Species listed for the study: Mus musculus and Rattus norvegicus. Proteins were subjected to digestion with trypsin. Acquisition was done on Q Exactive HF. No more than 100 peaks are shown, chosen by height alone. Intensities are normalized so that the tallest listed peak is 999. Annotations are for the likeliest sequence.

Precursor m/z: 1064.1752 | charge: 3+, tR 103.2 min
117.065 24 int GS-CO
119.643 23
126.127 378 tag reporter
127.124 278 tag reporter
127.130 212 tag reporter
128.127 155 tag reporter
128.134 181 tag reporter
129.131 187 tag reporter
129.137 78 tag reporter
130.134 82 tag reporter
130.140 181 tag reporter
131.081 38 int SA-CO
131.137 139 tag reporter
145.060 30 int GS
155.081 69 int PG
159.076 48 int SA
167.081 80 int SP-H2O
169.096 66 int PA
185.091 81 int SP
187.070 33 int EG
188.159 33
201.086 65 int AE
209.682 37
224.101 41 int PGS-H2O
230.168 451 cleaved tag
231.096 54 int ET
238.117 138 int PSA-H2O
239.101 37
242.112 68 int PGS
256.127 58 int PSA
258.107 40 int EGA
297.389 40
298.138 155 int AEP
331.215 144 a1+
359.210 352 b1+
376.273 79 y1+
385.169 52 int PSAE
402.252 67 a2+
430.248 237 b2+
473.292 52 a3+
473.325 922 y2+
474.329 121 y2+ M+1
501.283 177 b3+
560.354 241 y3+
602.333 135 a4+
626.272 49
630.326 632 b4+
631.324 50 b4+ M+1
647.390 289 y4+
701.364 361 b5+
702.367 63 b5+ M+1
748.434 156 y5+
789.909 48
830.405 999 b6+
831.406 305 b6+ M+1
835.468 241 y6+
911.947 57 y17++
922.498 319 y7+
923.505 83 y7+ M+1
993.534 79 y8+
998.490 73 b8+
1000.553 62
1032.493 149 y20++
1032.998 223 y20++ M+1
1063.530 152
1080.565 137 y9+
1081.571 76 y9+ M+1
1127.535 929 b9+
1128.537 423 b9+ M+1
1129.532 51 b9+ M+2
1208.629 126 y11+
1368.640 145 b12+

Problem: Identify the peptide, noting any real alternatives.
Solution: [TMT6plex]-EAAEAEPAEPGSPSAETEGASASSTSSPK[TMT6plex] [99%]